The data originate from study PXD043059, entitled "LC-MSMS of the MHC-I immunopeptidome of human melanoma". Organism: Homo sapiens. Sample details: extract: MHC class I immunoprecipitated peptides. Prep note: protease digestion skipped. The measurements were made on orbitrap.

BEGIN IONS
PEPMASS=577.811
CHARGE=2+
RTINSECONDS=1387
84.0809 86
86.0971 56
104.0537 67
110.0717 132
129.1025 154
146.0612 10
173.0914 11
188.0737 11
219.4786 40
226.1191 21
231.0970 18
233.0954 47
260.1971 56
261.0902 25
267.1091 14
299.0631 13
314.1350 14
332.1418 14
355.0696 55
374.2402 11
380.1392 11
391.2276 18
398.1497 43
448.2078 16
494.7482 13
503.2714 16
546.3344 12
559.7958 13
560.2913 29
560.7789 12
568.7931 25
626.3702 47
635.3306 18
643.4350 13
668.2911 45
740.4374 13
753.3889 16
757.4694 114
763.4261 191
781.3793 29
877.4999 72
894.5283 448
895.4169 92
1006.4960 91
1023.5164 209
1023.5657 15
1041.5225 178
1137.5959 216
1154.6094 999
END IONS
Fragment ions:
260.1971,y2
374.2402,y3
757.4694,y6
894.5283,y7
1023.5657,y8
261.0902,b2
398.1497,b3
668.2911,b5
781.3793,b6
895.4169,b7
1023.5164,b8
740.4374,y6-NH3
877.4999,y7-NH3
380.1392,b3-H2O
1006.4960,b8-NH3
233.0954,a2
1154.6094,parent
267.1091,int(EH)
84.0809,immonium K-NH3
86.0971,immonium L/I
104.0537,immonium M
110.0717,immonium H
Candidates, best first:
* MEHNRINKI, 0.99
Modified residues: none | Share of listed intensity explained: 69% | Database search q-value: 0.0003 | Source protein: Leucine-rich repeat protein SHOC-2 (SHOC2, Q9UQ13) | Observed mass: 1153.607 Da | Order not fixed by the main ion series: N4-R5